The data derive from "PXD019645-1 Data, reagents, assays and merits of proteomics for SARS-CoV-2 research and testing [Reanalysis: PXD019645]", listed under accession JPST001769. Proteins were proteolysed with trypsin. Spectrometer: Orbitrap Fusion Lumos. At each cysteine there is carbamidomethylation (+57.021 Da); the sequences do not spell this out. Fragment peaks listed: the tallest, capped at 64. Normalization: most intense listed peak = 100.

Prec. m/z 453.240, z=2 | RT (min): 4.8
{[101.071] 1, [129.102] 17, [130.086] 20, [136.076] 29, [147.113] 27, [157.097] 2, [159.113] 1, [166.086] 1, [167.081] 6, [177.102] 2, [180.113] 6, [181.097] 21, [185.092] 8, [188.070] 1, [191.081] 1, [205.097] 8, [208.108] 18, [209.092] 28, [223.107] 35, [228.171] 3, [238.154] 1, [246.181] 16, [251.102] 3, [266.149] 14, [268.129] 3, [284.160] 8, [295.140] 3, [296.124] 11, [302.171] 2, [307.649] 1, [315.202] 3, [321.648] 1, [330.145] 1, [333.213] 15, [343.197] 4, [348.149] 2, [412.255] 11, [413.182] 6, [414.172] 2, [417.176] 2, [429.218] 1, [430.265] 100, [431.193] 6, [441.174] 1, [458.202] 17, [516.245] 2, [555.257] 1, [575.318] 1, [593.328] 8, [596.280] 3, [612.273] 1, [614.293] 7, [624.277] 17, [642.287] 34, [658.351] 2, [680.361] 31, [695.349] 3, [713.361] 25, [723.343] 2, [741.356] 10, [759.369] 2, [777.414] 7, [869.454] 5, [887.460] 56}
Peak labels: 147.113 is y1 | 246.181 is y2 | 333.213 is y3 | 430.265 is y4 | 593.328 is y5 | 680.361 is y6 | 777.414 is y7 | 759.369 is b7 | 129.102 is y1-H2O | 130.086 is y1-NH3 | 228.171 is y2-H2O | 315.202 is y3-H2O | 412.255 is y4-H2O | 575.318 is y5-H2O | 208.108 is b2-H2O | 209.092 is b2-NH3 | 295.140 is b3-H2O | 296.124 is b3-NH3 | 458.202 is b4-H2O | 555.257 is b5-H2O | 642.287 is b6-H2O | 741.356 is b7-H2O | 101.071 is a1 | 157.097 is internal PS-CO | 167.081 is internal PS-H2O | 185.092 is internal PS | 223.107 is internal SY-CO | 251.102 is internal SY | 266.149 is internal PSV-H2O | 284.160 is internal PSV | 136.076 is imm. Y
Leading candidate: QPSYPSVK
Match confidence: confident, 99%
Modified residues: none | Elemental formula: C41H64N10O13 | Matched intensity: 71% | Bonds covered: 7 of 7 | Stretches of unproven order: none